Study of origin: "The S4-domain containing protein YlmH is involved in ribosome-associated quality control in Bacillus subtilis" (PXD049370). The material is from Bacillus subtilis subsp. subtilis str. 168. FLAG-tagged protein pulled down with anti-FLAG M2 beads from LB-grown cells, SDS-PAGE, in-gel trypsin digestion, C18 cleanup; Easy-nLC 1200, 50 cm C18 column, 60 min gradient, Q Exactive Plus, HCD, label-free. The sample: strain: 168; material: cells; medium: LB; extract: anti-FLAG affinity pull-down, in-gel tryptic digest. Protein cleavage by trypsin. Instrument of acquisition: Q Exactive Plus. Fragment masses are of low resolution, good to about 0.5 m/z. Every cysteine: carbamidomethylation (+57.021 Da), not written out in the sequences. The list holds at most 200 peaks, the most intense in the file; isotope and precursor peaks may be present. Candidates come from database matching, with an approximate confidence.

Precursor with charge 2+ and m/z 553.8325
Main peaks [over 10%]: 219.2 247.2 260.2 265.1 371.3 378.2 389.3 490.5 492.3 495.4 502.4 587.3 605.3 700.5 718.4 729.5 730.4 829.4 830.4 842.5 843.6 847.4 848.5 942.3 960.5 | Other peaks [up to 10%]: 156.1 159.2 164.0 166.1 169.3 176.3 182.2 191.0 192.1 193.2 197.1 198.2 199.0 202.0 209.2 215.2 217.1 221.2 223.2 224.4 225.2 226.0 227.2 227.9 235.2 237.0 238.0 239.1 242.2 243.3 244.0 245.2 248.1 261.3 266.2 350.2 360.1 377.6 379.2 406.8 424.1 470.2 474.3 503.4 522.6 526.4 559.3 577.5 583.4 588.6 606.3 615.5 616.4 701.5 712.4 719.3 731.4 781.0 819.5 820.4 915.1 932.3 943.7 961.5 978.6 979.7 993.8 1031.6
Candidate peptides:
- [+27.9949]-VHINILEIK, 90%
Monoisotopic mass: 1105.6495 Da; Precursor mass error: +0.8 ppm; Backbone bonds with an ion: 8 of 8; From protein: Small ribosomal subunit protein uS3 (rpsC, P21465); Protein positions: 98-106; Protein's organism: Bacillus subtilis; Precursor neutral mass: 1105.650 Da
Matched peaks: a2+ (237.0); y2-H2O+ (242.2); y2+ (260.2); b2+ (265.1); a3+ (350.2); b3-H2O+ or b6++ (360.1); y3-H2O+ (371.3); b3+ (378.2); b3+ isotope (379.2); y3+ (389.3); b4-H2O+ (474.3); y8++ (490.5); b4+ (492.3); y4+ (502.4); y4+ isotope (503.4); b5-H2O+ (587.3); b5+ (605.3); b5+ isotope (606.3); y5+ (615.5); y5+ isotope (616.4); b6-H2O+ (700.5); b6-H2O+ isotope (701.5); y6-NH3+ (712.4); b6+ (718.4); b6+ isotope (719.3); y6+ (729.5); y6+ isotope (730.4); a7+ (819.5); b7-H2O+ (829.4); b7-H2O+ isotope (830.4); y7+ (842.5); y7+ isotope (843.6); b7+ (847.4); b7+ isotope (848.5); b8-NH3+ (943.7); b8+ (960.5); b8+ isotope (961.5)